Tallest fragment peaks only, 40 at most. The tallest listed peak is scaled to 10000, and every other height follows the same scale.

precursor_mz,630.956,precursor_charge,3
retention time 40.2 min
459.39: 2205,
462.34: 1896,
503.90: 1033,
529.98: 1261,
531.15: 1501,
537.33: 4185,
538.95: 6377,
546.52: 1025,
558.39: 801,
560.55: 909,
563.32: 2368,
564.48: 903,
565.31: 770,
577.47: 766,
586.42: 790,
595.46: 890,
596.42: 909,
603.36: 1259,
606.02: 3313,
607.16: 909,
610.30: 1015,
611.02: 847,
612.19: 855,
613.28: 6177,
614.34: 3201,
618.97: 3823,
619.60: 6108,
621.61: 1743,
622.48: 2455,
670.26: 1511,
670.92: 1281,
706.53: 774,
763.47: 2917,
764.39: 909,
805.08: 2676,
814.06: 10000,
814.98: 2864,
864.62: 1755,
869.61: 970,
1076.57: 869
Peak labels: 462.34 -> y(4) | 563.32 -> y(5) +T | 503.90 -> y(9)++ | 577.47 -> y(10)++ +F | 606.02 -> y(11)++ +G | 670.26 -> y(12)++ +E | 814.06 -> y(14)++ +TW | 864.62 -> y(15)++ +T | 706.53 -> b(12)-H2O++ | 763.47 -> y(7) or y(13)++ | 564.48 -> y(5) isotope
Best hit: YTTWEGFKDEATGETR, probability 99%
Chemical formula: C83H119N21O30 | Monoisotopic mass: 1889.8432 Da | Share of listed intensity explained: 31% | Protein match: Pyruvate kinase (CHLRE_03g144847v5, A0A2K3DV78) | Location: 1400-1415 | Taxon: Chlamydomonas reinhardtii | Neutral mass: 1889.846 Da

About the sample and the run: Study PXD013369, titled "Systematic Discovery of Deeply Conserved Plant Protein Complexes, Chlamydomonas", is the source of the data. The sample was taken from Chlamydomonas reinhardtii. Conditions of this sample: run type: fraction series; material: whole cells; fraction: 50. Proteins were subjected to digestion with trypsin. Ions fragmented via CID. Fragment masses are of low resolution, good to about 0.5 m/z.